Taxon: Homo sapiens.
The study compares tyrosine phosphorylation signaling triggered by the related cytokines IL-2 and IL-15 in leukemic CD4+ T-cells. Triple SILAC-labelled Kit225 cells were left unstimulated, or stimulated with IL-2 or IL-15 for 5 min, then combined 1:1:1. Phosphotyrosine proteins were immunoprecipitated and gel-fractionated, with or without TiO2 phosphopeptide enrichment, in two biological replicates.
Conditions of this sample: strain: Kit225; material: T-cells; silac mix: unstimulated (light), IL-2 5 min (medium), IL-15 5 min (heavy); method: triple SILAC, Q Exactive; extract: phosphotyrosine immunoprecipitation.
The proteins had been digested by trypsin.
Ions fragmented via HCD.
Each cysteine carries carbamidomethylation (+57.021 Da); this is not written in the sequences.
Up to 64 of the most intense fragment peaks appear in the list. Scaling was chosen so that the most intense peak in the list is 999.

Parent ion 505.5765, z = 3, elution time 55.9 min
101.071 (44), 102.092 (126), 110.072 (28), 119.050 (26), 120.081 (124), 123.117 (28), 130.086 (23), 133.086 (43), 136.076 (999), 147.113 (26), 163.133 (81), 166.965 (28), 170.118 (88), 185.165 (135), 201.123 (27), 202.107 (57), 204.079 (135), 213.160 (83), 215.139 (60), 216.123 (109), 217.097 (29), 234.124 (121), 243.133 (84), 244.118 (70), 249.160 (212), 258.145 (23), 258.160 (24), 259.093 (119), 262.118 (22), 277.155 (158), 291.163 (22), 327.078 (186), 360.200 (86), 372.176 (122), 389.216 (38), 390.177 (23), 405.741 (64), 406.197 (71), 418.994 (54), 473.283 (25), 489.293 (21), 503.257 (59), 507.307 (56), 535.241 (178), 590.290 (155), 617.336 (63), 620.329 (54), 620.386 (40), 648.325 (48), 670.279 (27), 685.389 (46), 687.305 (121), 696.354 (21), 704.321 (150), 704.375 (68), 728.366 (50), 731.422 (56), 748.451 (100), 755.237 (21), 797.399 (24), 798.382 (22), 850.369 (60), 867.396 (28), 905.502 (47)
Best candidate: YLQ[+0.9840]EIYNSNNQK
Estimated probability: 99%
Formula: C66H99N17O24
Calculated mass: 1513.7049 Da
Precursor mass error: +1.8 ppm
Share of listed intensity explained: 50%
Cleavages seen: 8 of 11
Source protein: Fibrinogen gamma chain (FGG, P02679)
Position in protein: 135-146
Organism: Homo sapiens
Observed mass: 1513.708 Da
Order not fixed by the main ion series: Y1-L2, Y6-N7, N10-Q11
Fragment ions: {"immonium Q": 101.071, "y1-NH3": 130.086, "immonium Y": 136.076, "y1": 147.113, "internal LQ[+0.9840]-CO": 215.139, "internal LQ[+0.9840]": 243.133, "a2": 249.160, "y2-NH3": 258.145, "internal Q[+0.9840]E": 259.093, "b2": 277.155, "internal LQ[+0.9840]E": 372.176, "y3": 389.216, "b3": 406.197, "y4": 503.257, "b4": 535.241, "y5": 590.290, "a5": 620.329, "b5": 648.325, "y6-NH3": 687.305, "y7-NH3": 850.369, "y7": 867.396}